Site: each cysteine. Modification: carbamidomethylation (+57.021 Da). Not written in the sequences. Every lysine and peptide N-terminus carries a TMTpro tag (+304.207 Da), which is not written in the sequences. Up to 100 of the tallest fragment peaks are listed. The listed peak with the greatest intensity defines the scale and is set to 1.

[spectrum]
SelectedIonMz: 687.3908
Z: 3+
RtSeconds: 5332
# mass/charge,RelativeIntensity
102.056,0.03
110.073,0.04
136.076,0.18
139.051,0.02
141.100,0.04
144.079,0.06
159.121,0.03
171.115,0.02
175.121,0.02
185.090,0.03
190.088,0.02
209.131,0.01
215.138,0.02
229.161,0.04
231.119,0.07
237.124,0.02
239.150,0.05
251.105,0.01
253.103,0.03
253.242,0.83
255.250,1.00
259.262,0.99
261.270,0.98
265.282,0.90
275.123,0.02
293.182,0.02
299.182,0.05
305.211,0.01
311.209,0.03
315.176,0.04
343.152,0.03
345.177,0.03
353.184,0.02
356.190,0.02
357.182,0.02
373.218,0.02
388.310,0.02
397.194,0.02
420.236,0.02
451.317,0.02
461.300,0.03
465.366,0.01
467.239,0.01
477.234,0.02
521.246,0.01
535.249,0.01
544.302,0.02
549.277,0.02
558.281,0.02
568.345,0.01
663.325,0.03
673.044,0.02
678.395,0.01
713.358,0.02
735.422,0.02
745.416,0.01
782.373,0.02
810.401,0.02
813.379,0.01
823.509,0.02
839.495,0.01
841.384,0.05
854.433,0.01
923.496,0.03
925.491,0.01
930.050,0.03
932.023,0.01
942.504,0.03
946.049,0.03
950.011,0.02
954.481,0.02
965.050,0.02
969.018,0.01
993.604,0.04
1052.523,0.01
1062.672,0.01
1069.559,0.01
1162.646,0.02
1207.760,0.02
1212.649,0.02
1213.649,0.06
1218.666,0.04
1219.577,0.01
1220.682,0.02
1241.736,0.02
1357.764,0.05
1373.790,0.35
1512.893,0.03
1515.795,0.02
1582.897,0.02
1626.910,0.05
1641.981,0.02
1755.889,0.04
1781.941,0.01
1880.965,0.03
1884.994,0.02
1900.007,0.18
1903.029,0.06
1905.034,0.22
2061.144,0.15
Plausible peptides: {"EDYELISTKPTR": 0.90}
Precursor error: +2.9 ppm
Intensity explained: 6%
Backbone bonds with an ion: 7 of 11
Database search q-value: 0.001
Observed mass: 2059.151 Da
Residues the ladder does not order: Y3-E4, S7-K9, P10-T11
Matched peaks: 175.121: y1, 373.218: y3, 993.604: y6, 1626.910: y11, 549.277: b2, 841.384: b4, 954.481: b5, 356.190: y3-NH3, 102.056: imm. E, 136.076: imm. Y

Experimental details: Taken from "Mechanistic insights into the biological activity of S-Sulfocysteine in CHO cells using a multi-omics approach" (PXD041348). The sample material stems from Cricetulus griseus. Recorded for this sample: run type: fraction series; strain: CHO-K1 GS; material: cells; extract: tryptic peptides, high pH reversed-phase fraction; fraction: fraction 2. Enzyme used for proteolysis: trypsin. Acquisition instrument: timsTOF Pro.